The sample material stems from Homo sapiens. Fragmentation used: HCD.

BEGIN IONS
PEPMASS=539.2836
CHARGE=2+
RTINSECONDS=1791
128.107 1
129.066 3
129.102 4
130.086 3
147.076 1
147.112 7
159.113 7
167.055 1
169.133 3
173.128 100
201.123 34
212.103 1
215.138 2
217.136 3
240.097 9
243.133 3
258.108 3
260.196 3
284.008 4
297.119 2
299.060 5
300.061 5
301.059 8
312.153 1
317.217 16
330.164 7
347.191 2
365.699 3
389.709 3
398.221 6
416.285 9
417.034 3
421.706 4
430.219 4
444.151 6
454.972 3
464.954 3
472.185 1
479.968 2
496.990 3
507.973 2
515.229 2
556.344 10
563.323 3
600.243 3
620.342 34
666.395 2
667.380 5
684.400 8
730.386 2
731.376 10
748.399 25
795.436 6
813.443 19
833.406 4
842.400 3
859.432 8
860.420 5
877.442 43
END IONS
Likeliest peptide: SLEQGM[Oxidation]VGLK
Match probability: 0.99
Modified residues: oxidation on M6; Monoisotopic mass: 1076.5536 Da; Error: -0.9 ppm; Matched intensity: 76%; Bond coverage: 8 of 9; Species: Homo sapiens; Neutral mass: 1076.553 Da
Ion assignments:
mz,ion
129.102,y1-H2O
130.086,y1-NH3
147.112,y1
173.128,a2
201.123,b2
215.138,internal LE-CO
240.097,internal EQ-H2O
243.133,internal LE
258.108,internal EQ
260.196,y2
312.153,b3-H2O
317.217,y3
330.164,b3
416.285,y4
430.219,y8-H2O^2
556.344,y6-CH4SO
563.323,y5
620.342,y6
684.400,y7-CH4SO
731.376,y7-NH3
748.399,y7
813.443,y8-CH4SO
859.432,y8-H2O
860.420,y8-NH3
877.442,y8